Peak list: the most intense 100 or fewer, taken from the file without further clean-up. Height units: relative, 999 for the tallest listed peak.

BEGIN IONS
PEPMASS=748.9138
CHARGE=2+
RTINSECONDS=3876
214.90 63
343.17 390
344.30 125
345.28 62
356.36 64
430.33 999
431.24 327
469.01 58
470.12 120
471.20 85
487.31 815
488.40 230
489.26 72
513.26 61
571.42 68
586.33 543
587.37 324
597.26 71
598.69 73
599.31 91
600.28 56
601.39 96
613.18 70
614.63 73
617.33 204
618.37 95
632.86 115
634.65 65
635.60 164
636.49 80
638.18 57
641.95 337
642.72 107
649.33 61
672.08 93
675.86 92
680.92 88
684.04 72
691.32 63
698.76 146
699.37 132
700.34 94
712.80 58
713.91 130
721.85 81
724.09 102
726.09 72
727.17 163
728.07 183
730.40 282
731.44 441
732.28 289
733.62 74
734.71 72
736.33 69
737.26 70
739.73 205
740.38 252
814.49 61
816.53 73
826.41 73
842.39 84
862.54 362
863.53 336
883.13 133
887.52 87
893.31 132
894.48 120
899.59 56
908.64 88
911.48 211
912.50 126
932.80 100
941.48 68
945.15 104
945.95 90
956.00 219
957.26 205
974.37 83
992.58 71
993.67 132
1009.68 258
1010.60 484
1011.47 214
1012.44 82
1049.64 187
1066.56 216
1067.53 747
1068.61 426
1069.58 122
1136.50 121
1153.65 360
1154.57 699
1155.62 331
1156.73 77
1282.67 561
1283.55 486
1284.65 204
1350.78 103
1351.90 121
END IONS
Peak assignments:
* 343.17 = y3 +PVK
* 430.33 = y4 +S
* 487.31 = y5 +G
* 586.33 = y6 +V
* 862.54 = y8 +LY
* 1009.68 = y9 +F
* 1066.56 = y10 +G
* 1153.65 = y11 +S
* 1282.67 = y12 +E
* 641.95 = y12++
* 911.48 = b8
* 1010.60 = b9 +V
* 1067.53 = b10 +G
* 1154.57 = b11 +S
* 1350.78 = b13 +PV
* 617.33 = b6-H2O
* 730.40 = b7-H2O
* 1049.64 = b10-H2O or y10-NH3
* 488.40 = y5 M+1
* 618.37 = b6-H2O M+1
* 912.50 = b8 M+1
* 1011.47 = b9 M+1
* 1068.61 = b10 M+1
* 1155.62 = b11 M+1
* 1283.55 = y12 M+1
Putative peptide: TLESGFLYVGSPVK
Conf.: high, 99%
Alternative assignments: n/a
Chemical formula: C70H109N15O21
Precursor mass error: +13.9 ppm
Share of listed intensity explained: 53%
Backbone bonds with an ion: 10 of 13
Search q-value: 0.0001
Measured neutral mass: 1495.813 Da
Order taken from the database: T1-L2, L7-Y8, P12-V13

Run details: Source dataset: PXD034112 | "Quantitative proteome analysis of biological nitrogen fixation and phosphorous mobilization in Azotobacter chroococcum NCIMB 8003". Recorded for this sample: organism: Azotobacter chroococcum; strain: NCIMB 8003; material: cells. Cleaved with trypsin. Setup: Orbitrap Fusion, CID. The fragment scans are low resolution (about ±0.5 m/z).